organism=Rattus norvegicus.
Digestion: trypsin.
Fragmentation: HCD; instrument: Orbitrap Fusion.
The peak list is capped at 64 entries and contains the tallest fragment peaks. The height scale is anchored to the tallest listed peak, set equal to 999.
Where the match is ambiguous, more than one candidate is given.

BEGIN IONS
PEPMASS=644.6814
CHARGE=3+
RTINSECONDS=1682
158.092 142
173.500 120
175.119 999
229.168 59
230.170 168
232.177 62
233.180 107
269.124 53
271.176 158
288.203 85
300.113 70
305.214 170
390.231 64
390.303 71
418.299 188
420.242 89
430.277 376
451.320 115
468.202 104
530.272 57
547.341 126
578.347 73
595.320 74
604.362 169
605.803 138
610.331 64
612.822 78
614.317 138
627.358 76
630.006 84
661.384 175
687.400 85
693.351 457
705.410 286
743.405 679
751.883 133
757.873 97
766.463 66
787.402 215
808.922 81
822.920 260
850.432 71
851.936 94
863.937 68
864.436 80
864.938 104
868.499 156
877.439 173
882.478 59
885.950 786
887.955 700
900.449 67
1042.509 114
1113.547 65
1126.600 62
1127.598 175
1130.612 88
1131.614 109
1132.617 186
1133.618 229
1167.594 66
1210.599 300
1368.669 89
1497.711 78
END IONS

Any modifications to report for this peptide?
Yes, it is modified: a TMTpro tag on the N-terminus and carbamidomethylation on C7.

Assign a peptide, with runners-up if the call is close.
[+304.2071]-LEGTPAC[+57.0215]RPSEAALR (0.99)

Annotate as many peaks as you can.
175.12,y1
288.20,y2
430.28,y4
743.41,y7
530.27,y9²⁺
614.32,y11²⁺
693.35,y13²⁺
757.87,y14²⁺
418.30,b1
547.34,b2
604.36,b3
705.41,b4
595.32,b8²⁺
751.88,b11²⁺
787.40,b12²⁺
822.92,b13²⁺
158.09,y1-NH3
271.18,y2-NH3
882.48,y8-NH3
1042.51,y9-NH3
1113.55,y10-NH3
1210.60,y11-NH3
605.80,y11-NH3²⁺
1368.67,y13-NH3
1497.71,y14-NH3
687.40,b4-H2O
390.30,a1
305.21,intact tag

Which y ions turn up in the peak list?
y1, y2, y4, y7, y9, y11, y13 and y14.

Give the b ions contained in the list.
b1, b2, b3, b4, b8, b11, b12 and b13.

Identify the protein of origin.
Potassium voltage-gated channel subfamily KQT member 2 (Kcnq2, O88943), residues 748 to 762.

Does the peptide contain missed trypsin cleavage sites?
Count: 0.